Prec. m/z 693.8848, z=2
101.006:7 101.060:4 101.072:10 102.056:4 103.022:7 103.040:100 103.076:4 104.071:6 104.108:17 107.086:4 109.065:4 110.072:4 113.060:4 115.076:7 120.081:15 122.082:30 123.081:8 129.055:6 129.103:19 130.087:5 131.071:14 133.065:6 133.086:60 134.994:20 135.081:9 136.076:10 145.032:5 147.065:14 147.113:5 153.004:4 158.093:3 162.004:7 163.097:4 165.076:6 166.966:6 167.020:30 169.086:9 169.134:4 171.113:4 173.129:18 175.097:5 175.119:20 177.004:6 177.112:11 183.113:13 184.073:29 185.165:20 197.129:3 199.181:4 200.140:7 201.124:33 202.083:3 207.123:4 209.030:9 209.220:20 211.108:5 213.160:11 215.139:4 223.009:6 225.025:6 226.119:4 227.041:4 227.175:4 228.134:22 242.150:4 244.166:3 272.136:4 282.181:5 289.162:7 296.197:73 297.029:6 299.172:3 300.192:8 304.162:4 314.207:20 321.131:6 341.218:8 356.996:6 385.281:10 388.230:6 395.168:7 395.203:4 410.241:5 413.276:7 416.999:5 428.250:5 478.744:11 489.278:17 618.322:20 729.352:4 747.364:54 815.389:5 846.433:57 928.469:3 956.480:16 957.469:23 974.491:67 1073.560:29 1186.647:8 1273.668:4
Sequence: LSLVQVEETVNR
Probability correct: 99%
PTMs: none; Share of listed intensity explained: 49%; Backbone bonds with an ion: 11 of 11; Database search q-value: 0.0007; Order not shown by the fragments: none
Matched peaks: [(101.072, "immonium Q"), (102.056, "immonium E"), (158.093, "y1-NH3"), (173.129, "a2"), (175.119, "y1"), (183.113, "b2-H2O"), (185.165, "int(LV-CO)"), (200.140, "int(VQ-CO)"), (201.124, "b2"), (213.160, "int(LV)"), (228.134, "int(VQ)"), (272.136, "y2-NH3"), (282.181, "int(SLV-H2O)"), (289.162, "y2"), (296.197, "b3-H2O"), (300.192, "int(SLV)"), (314.207, "b3"), (341.218, "int(LVQ)"), (385.281, "a4"), (388.230, "y3"), (413.276, "b4"), (428.250, "int(SLVQ)"), (478.744, "y8-H2O++"), (489.278, "y4"), (618.322, "y5"), (729.352, "y6-H2O"), (747.364, "y6"), (846.433, "y7"), (956.480, "y8-H2O"), (957.469, "y8-NH3"), (974.491, "y8"), (1073.560, "y9"), (1186.647, "y10"), (1273.668, "y11")]

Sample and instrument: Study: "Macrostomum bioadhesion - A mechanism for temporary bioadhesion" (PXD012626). The sample originates from Macrostomum lignano. Conditions of this sample: strain: DV1. The peptides result from digestion with trypsin. Instrument: Q Exactive, HCD.